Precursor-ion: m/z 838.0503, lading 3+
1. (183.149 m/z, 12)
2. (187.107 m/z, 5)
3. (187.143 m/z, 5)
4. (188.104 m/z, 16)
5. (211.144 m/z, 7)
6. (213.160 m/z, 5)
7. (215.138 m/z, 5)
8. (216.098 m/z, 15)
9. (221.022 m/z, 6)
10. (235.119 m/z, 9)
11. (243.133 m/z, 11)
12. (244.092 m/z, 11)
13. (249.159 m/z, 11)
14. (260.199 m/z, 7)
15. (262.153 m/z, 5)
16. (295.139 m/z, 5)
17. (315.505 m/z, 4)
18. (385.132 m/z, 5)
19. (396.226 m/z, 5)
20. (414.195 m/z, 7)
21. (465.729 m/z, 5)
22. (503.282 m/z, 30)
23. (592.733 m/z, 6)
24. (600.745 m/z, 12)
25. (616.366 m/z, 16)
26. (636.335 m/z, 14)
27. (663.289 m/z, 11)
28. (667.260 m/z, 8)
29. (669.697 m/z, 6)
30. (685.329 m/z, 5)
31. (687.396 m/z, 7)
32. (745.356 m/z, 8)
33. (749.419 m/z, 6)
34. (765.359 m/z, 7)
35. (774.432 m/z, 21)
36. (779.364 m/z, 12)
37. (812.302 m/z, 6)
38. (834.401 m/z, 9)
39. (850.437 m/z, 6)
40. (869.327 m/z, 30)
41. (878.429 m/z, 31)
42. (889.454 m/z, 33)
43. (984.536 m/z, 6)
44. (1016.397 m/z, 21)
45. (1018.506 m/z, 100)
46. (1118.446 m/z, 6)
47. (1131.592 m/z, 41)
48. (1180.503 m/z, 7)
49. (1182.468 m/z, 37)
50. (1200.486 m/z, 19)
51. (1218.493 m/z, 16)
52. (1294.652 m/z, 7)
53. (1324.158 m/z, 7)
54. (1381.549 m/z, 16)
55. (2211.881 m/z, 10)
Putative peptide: HPWM[Oxidation]DEGFTTYIEDSALNELK (prob. 0.95)
Mods: oxidation on M4 | Formula: C112H162N26O38S | Mass error: +1.1 ppm | Matched intensity: 59% | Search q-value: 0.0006
What each peak is:
1. (183.149 m/z, 12) = ?
2. (187.107 m/z, 5) = ?
3. (187.143 m/z, 5) = ?
4. (188.104 m/z, 16) = ?
5. (211.144 m/z, 7) = ?
6. (213.160 m/z, 5) = ?
7. (215.138 m/z, 5) = IE-CO internal
8. (216.098 m/z, 15) = NE-CO internal
9. (221.022 m/z, 6) = ?
10. (235.119 m/z, 9) = b2
11. (243.133 m/z, 11) = IE internal
12. (244.092 m/z, 11) = NE internal
13. (249.159 m/z, 11) = ?
14. (260.199 m/z, 7) = y2
15. (262.153 m/z, 5) = ?
16. (295.139 m/z, 5) = ?
17. (315.505 m/z, 4) = ?
18. (385.132 m/z, 5) = ?
19. (396.226 m/z, 5) = ?
20. (414.195 m/z, 7) = ?
21. (465.729 m/z, 5) = ?
22. (503.282 m/z, 30) = y4
23. (592.733 m/z, 6) = ?
24. (600.745 m/z, 12) = b10-H2O²⁺
25. (616.366 m/z, 16) = y5
26. (636.335 m/z, 14) = ?
27. (663.289 m/z, 11) = ?
28. (667.260 m/z, 8) = ?
29. (669.697 m/z, 6) = ?
30. (685.329 m/z, 5) = ?
31. (687.396 m/z, 7) = y6
32. (745.356 m/z, 8) = ?
33. (749.419 m/z, 6) = ?
34. (765.359 m/z, 7) = ?
35. (774.432 m/z, 21) = y7
36. (779.364 m/z, 12) = ?
37. (812.302 m/z, 6) = b6
38. (834.401 m/z, 9) = ?
39. (850.437 m/z, 6) = ?
40. (869.327 m/z, 30) = b7
41. (878.429 m/z, 31) = ?
42. (889.454 m/z, 33) = y8
43. (984.536 m/z, 6) = ?
44. (1016.397 m/z, 21) = b8
45. (1018.506 m/z, 100) = y9
46. (1118.446 m/z, 6) = b19-NH3²⁺
47. (1131.592 m/z, 41) = y10
48. (1180.503 m/z, 7) = ?
49. (1182.468 m/z, 37) = ?
50. (1200.486 m/z, 19) = b10-H2O
51. (1218.493 m/z, 16) = b10
52. (1294.652 m/z, 7) = y11
53. (1324.158 m/z, 7) = ?
54. (1381.549 m/z, 16) = b11
55. (2211.881 m/z, 10) = ?

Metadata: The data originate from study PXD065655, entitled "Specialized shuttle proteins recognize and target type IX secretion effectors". The origin of the sample is Flavobacterium johnsoniae. Sample details: strain: CJ1827 (streptomycin-resistant derivative of ATCC 17061); material: cell lysate; medium: Casitone Yeast Extract (CYE); extract: anti-GFP co-immunoprecipitation after DSSO cross-linking. Digestion protease: trypsin. What were the spectra measured on? Q Exactive Plus. Fragments with a clear isotope pattern were recalculated as singly charged ions.